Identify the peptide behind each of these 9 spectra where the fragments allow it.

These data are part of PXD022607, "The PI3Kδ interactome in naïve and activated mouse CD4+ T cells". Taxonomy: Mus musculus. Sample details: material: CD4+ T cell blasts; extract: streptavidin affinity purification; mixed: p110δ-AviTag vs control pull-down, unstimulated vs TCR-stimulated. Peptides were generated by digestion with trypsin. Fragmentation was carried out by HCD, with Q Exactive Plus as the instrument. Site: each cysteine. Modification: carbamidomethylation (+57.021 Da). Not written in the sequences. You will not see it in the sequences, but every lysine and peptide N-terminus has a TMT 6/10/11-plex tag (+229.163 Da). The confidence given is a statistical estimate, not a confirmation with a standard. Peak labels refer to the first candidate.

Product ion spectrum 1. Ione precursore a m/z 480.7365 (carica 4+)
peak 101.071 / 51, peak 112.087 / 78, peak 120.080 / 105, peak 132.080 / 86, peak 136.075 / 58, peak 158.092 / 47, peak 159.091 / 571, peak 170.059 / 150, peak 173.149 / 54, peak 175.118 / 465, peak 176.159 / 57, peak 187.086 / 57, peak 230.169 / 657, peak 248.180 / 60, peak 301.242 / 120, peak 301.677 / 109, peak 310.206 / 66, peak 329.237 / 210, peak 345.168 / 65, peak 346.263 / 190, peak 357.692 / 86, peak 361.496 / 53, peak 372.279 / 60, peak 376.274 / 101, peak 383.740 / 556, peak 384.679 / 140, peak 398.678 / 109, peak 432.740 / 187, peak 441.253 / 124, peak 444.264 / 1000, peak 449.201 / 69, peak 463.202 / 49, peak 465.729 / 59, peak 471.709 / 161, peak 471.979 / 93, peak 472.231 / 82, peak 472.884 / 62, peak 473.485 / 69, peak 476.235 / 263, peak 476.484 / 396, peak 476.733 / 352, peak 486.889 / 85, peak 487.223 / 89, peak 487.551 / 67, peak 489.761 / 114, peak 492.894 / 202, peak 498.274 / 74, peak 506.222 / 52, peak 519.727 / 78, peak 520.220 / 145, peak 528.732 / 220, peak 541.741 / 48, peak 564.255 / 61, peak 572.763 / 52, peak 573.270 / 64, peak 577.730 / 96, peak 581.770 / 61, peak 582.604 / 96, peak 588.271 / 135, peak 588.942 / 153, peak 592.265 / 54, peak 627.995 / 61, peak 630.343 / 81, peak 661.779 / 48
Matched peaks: y1 175.118, y3(2+) 310.206, y4(2+) 383.740, y5(2+) 441.253, y6(2+) 498.274, y7(2+) 581.770, y9(3+) 492.894, y10(4+) 398.678, b1 329.237, b2 444.264, b3 630.343, y1-NH3 158.092, y5-NH3(2+) 432.740, y6-NH3(2+) 489.761, y7-H2O(2+) 572.763, a1 301.242, p-H2O(4+) 476.235, p-NH3(4+) 476.484, imm(Q) 101.071, imm(R-NH3) 112.087, imm(F) 120.080, imm(W) 159.091, intact tag 230.169, p-NH3(4+)+i 476.733, y7-H2O(2+)+i 573.270
Peptide: VDWQENDFSKR with a calcium ion in place of two protons (+37.947 Da) (unlocalised)
Reliability: highly likely

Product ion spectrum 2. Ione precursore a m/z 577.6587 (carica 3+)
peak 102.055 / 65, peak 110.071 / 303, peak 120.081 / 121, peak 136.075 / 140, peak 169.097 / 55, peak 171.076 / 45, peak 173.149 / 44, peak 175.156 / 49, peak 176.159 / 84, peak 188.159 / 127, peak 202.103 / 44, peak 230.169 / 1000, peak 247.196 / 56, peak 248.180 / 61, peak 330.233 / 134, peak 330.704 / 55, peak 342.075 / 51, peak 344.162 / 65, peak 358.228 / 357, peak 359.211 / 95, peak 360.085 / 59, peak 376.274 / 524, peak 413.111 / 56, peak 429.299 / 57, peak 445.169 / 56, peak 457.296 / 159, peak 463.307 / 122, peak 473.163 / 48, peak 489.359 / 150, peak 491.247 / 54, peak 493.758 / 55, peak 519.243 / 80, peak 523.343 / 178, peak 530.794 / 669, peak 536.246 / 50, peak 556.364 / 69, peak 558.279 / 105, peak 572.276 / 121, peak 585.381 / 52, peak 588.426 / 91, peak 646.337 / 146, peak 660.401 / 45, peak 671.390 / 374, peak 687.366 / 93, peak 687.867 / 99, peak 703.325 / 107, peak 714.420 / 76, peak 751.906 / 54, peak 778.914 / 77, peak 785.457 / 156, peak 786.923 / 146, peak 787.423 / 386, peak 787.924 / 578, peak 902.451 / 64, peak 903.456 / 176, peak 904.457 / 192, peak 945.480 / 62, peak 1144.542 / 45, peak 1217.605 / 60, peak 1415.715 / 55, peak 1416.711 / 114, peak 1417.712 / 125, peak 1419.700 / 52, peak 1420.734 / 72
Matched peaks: y1 376.274, y2 489.359, y3 588.426, y7(2+) 530.794, b1 358.228, b2 457.296, b3 556.364, b4 671.390, a1 330.233, a2 429.299, internal SAYE[Cation:Na] 473.163, imm(Y) 136.075, intact tag 230.169
Peptide: QVVDSAYEVIK + a sodium ion in place of a proton (+21.982 Da) (site open)
Reliability: highly likely

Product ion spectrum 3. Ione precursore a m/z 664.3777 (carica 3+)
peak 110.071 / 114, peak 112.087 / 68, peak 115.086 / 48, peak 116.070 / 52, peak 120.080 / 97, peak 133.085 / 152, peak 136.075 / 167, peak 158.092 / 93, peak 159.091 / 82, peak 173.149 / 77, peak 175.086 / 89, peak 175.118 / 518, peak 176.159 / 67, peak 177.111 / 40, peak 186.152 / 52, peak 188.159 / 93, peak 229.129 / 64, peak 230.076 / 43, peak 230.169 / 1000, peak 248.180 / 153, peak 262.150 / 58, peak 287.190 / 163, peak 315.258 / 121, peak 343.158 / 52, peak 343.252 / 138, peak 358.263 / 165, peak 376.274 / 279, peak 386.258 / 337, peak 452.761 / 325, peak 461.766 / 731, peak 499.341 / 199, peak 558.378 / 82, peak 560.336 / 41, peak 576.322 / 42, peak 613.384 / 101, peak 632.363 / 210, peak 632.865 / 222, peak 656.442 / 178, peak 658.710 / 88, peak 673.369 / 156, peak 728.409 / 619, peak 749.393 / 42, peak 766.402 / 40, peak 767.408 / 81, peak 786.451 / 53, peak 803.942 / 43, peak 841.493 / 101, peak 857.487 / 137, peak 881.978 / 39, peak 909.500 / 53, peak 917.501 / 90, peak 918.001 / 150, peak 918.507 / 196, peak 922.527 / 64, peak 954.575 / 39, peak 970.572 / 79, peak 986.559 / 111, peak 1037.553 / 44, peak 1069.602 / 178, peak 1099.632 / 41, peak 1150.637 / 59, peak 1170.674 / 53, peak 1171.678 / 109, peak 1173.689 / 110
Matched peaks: y1 175.118, y2 262.150, y5 922.527, y5(2+) 461.766, y6 1037.553, y7 1150.637, y8(2+) 632.363, b1 287.190, b2 386.258, b3 499.341, b4 613.384, b5 728.409, b6 841.493, b7 954.575, b8 1069.602, y1-NH3 158.092, y5-H2O(2+) 452.761, a2 358.263, internal ND 230.076, internal IND 343.158, internal W[Oxidation]K 560.336, imm(R-NH3) 112.087, imm(W) 159.091, intact tag 230.169, y8(2+)+i 632.865
Peptide: GVINDILDW[Oxidation]KTSR
Reliability: more likely than not

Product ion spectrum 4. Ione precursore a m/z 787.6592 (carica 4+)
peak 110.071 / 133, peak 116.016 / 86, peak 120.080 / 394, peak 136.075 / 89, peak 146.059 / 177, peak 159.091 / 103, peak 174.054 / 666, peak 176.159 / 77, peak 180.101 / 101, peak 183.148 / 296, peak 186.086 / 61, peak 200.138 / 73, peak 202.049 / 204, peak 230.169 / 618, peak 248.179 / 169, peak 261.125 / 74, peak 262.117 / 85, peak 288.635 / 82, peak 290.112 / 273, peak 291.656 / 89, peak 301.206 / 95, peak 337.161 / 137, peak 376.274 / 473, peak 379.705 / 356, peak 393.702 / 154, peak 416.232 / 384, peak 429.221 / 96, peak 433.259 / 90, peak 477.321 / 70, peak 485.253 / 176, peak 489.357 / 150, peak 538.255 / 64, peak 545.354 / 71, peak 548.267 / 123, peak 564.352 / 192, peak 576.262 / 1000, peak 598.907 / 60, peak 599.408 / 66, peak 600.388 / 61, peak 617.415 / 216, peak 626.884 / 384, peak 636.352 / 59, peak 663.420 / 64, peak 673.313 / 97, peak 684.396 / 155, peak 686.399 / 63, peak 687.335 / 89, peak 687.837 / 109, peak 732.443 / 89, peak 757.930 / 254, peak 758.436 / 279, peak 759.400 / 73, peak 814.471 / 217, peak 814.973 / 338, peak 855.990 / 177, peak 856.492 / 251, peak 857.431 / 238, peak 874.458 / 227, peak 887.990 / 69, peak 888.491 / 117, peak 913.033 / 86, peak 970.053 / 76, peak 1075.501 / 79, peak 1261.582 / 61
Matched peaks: y1 376.274, y2 489.357, y3 617.415, y4 732.443, y5(2+) 545.354, y6(2+) 626.884, y7(2+) 684.396, y8(2+) 757.930, y9(2+) 814.471, y10(2+) 887.990, b1 301.206, b2 416.232, b3 576.262, b4 673.313, b6 857.431, b7 1075.501, y3-H2O 599.408, y3-NH3 600.388, y10-CH4SO(2+) 855.990, a3 548.267, internal AN 186.086, internal LM[Oxidation] 261.125, internal AW[Dioxidation]-CO 262.117, internal AW[Dioxidation] 290.112, internal DYK 636.352, imm(F) 120.080, imm(Y) 136.075, imm(W) 159.091, intact tag 230.169, y8(2+)+i 758.436, y9(2+)+i 814.973, y10-CH4SO(2+)+i 856.492, y10(2+)+i 888.491
Peptide: ADCPIAW[Dioxidation]ANLM[Oxidation]LFDYKDQLK
Reliability: highly likely
Calculated monoisotopic mass: 3146.6389 Da

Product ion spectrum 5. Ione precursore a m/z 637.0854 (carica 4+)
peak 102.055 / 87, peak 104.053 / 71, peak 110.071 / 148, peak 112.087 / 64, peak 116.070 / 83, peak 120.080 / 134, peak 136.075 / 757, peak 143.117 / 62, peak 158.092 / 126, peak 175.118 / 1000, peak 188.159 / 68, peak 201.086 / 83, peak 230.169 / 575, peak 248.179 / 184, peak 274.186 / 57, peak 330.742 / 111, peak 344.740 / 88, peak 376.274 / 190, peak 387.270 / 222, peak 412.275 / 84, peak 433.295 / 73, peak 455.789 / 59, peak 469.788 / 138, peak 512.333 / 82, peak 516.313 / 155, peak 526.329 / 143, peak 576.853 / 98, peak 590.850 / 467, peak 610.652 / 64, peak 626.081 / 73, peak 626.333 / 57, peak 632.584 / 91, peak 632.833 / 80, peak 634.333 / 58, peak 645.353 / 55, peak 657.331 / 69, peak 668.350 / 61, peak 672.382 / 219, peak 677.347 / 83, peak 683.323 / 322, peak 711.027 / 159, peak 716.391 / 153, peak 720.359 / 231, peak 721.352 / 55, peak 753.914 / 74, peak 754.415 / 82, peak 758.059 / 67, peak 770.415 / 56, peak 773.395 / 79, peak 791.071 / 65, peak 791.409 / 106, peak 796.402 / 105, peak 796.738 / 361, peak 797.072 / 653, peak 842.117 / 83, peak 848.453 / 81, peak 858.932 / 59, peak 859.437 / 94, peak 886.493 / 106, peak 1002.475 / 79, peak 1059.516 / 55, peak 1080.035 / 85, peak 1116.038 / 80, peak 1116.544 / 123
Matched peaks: -
Peptide: not identified

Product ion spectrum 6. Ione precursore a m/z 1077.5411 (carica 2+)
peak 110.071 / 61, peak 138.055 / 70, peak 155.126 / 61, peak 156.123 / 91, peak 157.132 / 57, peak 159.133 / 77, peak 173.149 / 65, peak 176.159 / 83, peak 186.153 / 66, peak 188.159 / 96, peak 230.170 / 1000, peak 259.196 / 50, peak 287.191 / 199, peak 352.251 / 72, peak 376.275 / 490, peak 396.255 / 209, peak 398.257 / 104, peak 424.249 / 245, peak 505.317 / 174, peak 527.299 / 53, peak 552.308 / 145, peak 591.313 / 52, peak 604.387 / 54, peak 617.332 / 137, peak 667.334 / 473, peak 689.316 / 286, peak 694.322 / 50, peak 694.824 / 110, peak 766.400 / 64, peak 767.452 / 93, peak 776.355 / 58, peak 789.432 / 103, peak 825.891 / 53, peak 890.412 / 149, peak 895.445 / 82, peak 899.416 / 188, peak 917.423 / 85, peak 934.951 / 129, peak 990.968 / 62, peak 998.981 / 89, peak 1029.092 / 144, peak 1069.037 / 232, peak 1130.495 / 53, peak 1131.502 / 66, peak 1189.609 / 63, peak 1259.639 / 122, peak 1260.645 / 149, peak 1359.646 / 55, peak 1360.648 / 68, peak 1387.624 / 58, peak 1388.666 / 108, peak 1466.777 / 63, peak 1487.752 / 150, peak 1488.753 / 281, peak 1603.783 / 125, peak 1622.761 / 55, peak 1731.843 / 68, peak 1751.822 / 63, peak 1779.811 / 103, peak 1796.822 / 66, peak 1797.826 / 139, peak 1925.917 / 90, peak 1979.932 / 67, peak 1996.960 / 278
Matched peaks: y1 376.275, y2 505.317, y3 604.387, y4 767.452, y9 1259.639, y11 1487.752, b1 287.191, b2 424.249, b3 552.308, b4 667.334, b5 766.400, b6 895.445, b11(2+) 694.322, a1 259.196, a2 396.255, p-NH3(2+) 1069.037, imm(H) 110.071, intact tag 230.170, y9+i 1260.645
Peptide: GHQDVEAAQAEYVEK + a sodium ion in place of a proton (+21.982 Da) (site open)
Reliability: highly likely

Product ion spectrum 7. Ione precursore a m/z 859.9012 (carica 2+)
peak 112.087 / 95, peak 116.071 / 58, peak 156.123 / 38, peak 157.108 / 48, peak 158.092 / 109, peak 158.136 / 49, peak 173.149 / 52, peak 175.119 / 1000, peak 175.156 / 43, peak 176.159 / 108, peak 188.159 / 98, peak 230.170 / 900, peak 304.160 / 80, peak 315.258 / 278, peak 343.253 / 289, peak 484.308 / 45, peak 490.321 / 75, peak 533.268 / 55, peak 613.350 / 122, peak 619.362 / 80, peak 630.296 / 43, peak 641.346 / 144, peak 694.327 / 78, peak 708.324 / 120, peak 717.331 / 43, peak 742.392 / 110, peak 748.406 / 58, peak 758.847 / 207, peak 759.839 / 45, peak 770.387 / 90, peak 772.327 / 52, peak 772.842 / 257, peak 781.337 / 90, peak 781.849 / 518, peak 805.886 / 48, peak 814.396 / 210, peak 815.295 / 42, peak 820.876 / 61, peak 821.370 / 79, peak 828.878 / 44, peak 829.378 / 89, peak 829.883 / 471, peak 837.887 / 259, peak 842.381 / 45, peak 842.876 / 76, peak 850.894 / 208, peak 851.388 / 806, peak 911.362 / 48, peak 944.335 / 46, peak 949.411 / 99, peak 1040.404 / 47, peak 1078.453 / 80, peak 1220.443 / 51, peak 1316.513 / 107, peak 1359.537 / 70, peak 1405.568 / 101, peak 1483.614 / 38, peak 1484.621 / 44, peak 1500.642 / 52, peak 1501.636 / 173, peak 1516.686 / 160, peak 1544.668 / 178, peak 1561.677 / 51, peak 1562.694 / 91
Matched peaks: y1 175.119, y2 304.160, y4 533.268, y7 949.411, y8 1078.453, b1 343.253, b2 490.321, b3 641.346, b4 770.387, y1-H2O 157.108, y1-NH3 158.092, a1 315.258, a3 613.350, a4 742.392, p-H2O(2+) 850.894, p-NH3(2+) 851.388, imm(R-NH3) 112.087, intact tag 230.170
Peptide: IFEEQCQTQER + a sodium ion in place of a proton (+21.982 Da) (site open)
Reliability: highly likely

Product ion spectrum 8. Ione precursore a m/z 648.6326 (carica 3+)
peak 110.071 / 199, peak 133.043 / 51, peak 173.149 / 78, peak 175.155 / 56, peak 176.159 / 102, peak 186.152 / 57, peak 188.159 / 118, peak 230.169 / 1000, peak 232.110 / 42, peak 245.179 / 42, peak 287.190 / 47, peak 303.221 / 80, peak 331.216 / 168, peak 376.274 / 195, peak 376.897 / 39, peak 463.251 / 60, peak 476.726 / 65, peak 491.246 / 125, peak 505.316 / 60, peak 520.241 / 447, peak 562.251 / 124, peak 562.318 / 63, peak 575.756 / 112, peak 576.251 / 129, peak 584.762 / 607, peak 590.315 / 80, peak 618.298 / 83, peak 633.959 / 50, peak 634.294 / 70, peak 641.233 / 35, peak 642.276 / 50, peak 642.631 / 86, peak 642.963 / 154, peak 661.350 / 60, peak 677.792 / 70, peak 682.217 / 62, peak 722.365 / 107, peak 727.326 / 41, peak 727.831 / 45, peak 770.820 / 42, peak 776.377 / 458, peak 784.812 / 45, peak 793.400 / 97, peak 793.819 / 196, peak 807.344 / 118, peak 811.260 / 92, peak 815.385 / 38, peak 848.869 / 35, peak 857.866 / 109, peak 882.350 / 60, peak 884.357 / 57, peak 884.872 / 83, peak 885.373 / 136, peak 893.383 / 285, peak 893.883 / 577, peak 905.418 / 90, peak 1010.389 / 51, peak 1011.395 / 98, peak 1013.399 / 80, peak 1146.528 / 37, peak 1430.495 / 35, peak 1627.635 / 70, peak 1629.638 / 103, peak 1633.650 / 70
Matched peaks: -
Peptide: none found

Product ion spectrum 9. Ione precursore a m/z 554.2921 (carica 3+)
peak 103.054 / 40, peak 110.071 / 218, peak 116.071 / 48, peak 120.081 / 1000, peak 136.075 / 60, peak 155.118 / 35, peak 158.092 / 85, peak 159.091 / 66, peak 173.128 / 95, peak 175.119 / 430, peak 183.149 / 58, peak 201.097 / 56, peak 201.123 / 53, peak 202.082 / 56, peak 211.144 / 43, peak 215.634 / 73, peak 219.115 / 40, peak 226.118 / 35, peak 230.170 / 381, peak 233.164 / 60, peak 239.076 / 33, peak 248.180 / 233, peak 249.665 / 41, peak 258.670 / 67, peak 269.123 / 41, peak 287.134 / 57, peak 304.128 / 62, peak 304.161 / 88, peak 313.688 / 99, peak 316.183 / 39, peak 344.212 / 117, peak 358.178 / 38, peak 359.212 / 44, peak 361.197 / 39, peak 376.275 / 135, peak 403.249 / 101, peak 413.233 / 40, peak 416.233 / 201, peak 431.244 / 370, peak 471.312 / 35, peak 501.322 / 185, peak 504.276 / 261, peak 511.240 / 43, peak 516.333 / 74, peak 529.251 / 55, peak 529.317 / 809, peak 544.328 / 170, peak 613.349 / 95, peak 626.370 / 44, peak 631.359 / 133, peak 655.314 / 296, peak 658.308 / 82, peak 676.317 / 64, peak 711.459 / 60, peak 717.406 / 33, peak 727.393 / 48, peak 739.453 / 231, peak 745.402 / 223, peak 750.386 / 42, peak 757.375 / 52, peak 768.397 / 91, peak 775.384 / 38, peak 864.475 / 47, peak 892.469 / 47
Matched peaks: y1 175.119, y2 361.197, y4 529.251, y5 676.317, y6 775.384, b1 359.212, b2 416.233, b3 529.317, b4 626.370, b5 739.453, y1-NH3 158.092, y4-H2O 511.240, a3 501.322, a5 711.459, internal LP-CO 183.149, internal LP 211.144, internal PLM[Oxidation] 358.178, imm(F) 120.081, imm(W) 159.091, intact tag 230.170
Peptide: EGLPLM[Oxidation]VFAN[Ammonia-loss]WR
Reliability: more likely than not